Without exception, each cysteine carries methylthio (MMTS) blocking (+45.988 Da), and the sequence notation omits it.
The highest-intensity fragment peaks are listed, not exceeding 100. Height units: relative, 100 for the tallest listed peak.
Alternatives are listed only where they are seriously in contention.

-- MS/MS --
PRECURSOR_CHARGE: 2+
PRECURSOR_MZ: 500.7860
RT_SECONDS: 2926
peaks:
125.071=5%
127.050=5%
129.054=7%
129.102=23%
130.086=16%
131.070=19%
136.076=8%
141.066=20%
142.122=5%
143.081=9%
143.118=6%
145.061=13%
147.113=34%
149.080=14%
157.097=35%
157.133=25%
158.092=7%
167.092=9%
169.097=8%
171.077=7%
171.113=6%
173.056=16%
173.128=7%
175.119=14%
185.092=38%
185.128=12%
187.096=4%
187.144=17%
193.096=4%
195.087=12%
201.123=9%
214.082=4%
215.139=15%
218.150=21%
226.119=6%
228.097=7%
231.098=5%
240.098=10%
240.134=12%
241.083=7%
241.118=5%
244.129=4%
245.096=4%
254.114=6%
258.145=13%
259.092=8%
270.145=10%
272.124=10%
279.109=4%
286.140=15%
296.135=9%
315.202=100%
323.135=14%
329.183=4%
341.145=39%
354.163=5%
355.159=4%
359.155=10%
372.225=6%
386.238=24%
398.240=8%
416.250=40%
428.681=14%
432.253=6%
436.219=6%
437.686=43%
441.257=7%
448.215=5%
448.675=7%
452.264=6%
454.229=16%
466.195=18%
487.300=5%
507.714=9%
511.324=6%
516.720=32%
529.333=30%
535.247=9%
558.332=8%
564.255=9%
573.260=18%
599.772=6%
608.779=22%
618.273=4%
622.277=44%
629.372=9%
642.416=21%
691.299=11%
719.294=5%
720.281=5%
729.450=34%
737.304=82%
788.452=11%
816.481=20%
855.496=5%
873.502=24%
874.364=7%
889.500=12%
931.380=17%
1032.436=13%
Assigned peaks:
mz,ion
147.113,y1 +K
218.150,y2 +A
315.202,y3 +P
416.250,y4 +T
529.333,y5 +I
642.416,y6 +L
729.450,y7 +S
816.481,y8 +S
873.502,y9 +G
185.092,b2 +(+26)-TG
272.124,b3 +S
359.155,b4 +S
129.102,y1-18
130.086,y1-17
201.123,y2-17
398.240,y4-18
511.324,y5-18
855.496,y9-18
254.114,b3-18
341.145,b4-18
454.229,b5-18
157.097,a2
244.129,a3
270.145,internal TPA
Suggested sequence: (+26)-TGSSLITPAK
Reliability: high
Theoretical neutral mass: 999.5601 Da
Mass error: -2.6 ppm
Matched intensity: 39%
Cleavages seen: 9 of 9
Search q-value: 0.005
Protein: Nop domain-containing protein (AXG93_3105s1200, A0A176WKQ4)
Measured neutral mass: 999.557 Da
Order not fixed by the main ion series: none

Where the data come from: This one is from Marchantia polymorpha. Digestion of the proteins employed trypsin. The fragmentation method was HCD, and the measurements were made on Orbitrap Exploris 480.